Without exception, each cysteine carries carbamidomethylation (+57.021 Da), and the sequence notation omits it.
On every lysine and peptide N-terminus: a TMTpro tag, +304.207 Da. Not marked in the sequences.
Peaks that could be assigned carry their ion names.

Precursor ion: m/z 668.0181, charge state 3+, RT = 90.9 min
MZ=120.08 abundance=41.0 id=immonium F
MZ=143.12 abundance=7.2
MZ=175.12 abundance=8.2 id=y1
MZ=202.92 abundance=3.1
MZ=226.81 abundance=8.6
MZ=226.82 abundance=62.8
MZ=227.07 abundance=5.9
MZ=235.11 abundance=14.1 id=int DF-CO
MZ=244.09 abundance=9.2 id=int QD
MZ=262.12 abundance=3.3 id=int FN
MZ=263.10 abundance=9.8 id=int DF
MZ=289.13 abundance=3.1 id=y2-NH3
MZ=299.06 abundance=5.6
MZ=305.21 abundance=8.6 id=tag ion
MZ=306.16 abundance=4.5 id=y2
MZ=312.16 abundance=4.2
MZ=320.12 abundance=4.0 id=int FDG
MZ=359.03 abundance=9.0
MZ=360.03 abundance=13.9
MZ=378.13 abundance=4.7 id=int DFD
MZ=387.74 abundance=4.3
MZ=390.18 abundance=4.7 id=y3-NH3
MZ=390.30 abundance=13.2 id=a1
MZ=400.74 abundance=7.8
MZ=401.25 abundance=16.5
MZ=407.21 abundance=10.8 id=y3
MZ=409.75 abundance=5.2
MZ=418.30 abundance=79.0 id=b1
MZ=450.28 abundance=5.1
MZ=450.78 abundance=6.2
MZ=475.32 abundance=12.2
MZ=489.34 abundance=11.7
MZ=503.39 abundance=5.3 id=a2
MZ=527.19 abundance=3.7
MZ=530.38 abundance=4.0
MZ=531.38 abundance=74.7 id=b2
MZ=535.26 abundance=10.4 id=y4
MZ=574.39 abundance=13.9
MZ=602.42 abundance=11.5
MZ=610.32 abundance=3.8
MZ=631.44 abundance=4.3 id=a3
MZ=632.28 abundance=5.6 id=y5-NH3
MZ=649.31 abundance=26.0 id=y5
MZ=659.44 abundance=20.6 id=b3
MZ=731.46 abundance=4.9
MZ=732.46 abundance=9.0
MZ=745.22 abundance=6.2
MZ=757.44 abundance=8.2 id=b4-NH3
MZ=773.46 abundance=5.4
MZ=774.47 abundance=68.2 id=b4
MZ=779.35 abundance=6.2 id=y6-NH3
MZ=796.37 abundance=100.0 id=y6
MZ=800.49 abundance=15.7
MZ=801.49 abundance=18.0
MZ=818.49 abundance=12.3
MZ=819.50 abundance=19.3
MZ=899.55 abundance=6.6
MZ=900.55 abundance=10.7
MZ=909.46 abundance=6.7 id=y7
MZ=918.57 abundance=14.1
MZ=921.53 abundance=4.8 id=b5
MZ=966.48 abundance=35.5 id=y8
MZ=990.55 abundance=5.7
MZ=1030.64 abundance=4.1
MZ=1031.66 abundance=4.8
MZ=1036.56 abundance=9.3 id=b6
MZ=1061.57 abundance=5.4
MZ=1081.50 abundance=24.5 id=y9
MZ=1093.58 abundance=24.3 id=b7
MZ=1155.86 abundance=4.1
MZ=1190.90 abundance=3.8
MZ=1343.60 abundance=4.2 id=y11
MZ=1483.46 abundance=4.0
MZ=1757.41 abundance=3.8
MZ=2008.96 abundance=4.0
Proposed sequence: LIQDFDGIFNQTMR
Estimated probability: 0.99
Competing matches: none in contention
Mass error: +0.5 ppm; Matched intensity: 63%; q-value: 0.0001; Measured neutral mass: 2001.032 Da

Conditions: The peptides result from digestion with trypsin. Measured on Orbitrap Fusion Lumos.